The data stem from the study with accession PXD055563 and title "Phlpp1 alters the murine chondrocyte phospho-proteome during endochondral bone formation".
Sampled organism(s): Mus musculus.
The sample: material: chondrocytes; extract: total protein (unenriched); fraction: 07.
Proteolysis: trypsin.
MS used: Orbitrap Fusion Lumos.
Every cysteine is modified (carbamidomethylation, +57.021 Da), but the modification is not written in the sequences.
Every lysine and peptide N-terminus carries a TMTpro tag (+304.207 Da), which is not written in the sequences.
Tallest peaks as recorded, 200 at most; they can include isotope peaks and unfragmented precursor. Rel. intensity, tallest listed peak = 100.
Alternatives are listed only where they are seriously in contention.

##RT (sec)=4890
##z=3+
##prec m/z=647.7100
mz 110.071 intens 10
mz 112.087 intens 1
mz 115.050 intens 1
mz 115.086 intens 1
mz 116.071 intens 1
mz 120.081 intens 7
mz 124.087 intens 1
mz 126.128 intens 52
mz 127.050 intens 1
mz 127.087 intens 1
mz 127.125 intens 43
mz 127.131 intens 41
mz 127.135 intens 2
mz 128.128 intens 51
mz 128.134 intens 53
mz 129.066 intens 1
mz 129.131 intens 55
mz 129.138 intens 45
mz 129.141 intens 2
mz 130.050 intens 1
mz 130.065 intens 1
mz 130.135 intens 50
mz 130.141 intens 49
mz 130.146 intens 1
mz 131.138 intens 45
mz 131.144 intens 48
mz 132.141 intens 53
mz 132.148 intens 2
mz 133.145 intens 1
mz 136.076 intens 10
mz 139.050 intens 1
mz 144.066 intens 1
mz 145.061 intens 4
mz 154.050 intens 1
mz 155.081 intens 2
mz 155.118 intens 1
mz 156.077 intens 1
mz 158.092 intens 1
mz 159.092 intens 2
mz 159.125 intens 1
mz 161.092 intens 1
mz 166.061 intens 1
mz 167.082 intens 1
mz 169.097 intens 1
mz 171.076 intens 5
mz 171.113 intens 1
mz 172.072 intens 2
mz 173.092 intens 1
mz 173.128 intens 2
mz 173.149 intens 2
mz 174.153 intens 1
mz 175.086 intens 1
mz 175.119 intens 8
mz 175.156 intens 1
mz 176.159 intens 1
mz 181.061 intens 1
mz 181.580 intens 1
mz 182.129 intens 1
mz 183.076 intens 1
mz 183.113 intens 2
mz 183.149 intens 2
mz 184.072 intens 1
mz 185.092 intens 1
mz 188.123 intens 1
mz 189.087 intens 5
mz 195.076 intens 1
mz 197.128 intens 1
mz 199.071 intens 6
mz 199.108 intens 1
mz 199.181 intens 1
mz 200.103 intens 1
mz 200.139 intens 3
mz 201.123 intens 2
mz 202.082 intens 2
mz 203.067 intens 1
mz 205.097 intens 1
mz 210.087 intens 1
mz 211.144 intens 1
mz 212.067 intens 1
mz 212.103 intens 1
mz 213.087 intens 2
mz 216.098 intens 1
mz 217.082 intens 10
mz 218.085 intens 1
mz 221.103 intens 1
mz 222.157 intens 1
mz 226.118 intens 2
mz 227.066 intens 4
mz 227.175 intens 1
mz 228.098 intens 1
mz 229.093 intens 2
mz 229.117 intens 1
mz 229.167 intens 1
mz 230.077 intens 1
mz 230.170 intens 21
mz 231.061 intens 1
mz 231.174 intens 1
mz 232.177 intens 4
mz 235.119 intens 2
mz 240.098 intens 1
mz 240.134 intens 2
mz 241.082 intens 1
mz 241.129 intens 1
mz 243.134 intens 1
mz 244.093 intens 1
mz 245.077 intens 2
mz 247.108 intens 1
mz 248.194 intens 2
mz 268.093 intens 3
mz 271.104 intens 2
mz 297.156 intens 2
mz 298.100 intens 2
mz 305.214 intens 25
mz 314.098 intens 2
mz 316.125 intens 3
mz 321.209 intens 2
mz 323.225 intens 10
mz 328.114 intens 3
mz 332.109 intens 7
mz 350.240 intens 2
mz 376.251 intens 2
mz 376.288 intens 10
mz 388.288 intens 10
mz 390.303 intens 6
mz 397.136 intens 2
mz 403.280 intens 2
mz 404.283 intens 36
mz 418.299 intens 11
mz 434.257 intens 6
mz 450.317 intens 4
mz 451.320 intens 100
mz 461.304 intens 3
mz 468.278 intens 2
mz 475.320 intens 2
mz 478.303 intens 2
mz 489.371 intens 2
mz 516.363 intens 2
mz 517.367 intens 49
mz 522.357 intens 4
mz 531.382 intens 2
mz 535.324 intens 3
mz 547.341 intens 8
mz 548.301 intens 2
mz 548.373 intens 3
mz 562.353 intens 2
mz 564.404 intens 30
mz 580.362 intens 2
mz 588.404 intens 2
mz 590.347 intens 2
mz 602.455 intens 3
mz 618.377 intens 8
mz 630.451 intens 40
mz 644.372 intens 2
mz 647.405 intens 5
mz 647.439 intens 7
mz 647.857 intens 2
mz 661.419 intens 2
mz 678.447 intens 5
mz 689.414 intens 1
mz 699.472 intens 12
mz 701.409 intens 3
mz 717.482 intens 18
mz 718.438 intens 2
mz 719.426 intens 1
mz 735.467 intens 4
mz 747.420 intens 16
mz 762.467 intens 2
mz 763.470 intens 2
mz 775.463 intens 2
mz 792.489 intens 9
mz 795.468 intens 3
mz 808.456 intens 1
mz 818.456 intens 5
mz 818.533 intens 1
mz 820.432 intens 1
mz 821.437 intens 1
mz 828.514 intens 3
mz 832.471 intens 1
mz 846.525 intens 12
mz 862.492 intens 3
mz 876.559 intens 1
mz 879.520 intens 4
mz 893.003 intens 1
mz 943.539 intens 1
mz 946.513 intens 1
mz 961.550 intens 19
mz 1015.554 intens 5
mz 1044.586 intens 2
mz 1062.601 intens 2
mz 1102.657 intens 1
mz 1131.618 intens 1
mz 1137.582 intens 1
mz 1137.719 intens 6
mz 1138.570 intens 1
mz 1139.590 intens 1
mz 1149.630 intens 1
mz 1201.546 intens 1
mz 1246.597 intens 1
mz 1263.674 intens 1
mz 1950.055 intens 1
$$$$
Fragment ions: 115.050 = int. GG; 126.128 = reporter; 127.050 = int. SG-H2O; 127.125 = reporter; 127.131 = reporter; 127.135 = reporter; 128.128 = reporter; 128.134 = reporter; 129.131 = reporter; 129.138 = reporter; 129.141 = reporter; 130.135 = reporter; 130.141 = reporter; 130.146 = reporter; 131.138 = reporter; 131.144 = reporter; 132.141 = reporter; 132.148 = reporter; 133.145 = reporter; 145.061 = int. SG; 161.092 = int. TS-CO; 171.076 = int. TS-H2O; 172.072 = int. GN; 173.128 = int. LS-CO; 183.113 = int. LS-H2O; 184.072 = int. SGG-H2O; 189.087 = int. TS; 199.071 = int. SE-H2O; 199.181 = int. LL-CO; 201.123 = int. LS; 202.082 = int. SGG; 217.082 = int. SE; 218.085 = int. SE+i; 227.066 = int. ED-H2O; 227.175 = int. LL; 229.093 = int. GGN; 245.077 = int. ED; 305.214 = cleaved tag; 314.098 = int. SED-H2O; 316.125 = int. SGGN; 332.109 = int. SED; 376.288 = a1; 404.283 = b1; 451.320 = y1; 489.371 = a2; 517.367 = b2; 548.301 = y8^2; 564.404 = y2; 602.455 = a3; 630.451 = b3; 661.419 = y3-NH3; 678.447 = y3; 699.472 = b4-H2O; 717.482 = b4; 718.438 = y4-NH3; 735.467 = y4; 775.463 = y5-NH3; 792.489 = y5; 818.533 = a5; 828.514 = b5-H2O; 846.525 = b5; 862.492 = y6-NH3; 879.520 = y6; 943.539 = b6-H2O; 961.550 = b6; 1044.586 = b7-H2O; 1062.601 = b7; 1131.618 = b8-H2O; 1149.630 = b8; 1263.674 = b10
Suggested sequence: VLLSEDTSGGNIK - firm
Chemical formula: C72[13C]14H147N17[15N]4O28
Monoisotopic mass: 1940.1076 Da
Mass error: +0.3 ppm
Matched intensity: 77%
Backbone bonds with an ion: 12 of 12
Neutral mass: 1940.108 Da
Order not fixed by the main ion series: none